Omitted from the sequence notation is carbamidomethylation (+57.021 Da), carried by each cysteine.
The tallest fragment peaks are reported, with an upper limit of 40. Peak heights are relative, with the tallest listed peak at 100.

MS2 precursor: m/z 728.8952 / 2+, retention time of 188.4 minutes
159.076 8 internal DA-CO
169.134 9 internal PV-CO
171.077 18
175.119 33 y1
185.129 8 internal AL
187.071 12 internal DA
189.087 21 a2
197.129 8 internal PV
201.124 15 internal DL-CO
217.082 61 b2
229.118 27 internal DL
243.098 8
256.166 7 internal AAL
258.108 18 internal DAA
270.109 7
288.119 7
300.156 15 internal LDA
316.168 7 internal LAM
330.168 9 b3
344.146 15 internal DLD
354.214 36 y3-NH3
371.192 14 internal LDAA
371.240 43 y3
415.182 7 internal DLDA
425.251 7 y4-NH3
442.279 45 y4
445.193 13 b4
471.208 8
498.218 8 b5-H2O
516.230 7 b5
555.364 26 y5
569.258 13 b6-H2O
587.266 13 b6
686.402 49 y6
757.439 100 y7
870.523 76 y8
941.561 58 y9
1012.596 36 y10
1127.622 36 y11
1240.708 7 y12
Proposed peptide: TDLDAALAMLAPVR
Est. probability: 99%
Other possibilities: none found
Modifications: none
Formula: C63H109N17O20S
Theoretical neutral mass: 1455.7755 Da
Mass error: +0.2 ppm
Intensity explained: 95%
Backbone bonds with an ion: 11 of 13
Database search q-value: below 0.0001
From protein: 5-methyltetrahydropteroyltriglutamate--homocysteine methyltransferase (metE, Q7WKM7)
Residues: 305-318
Taxon: Bordetella bronchiseptica
Residues whose order the peaks leave open: T1-D2, P12-V13

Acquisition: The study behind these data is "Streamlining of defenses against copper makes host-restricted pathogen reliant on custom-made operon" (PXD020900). This one is from Bordetella bronchiseptica. Sample conditions: material: cells; medium: Stainer-Scholte medium. The digestion used trypsin. Data acquired on Q Exactive.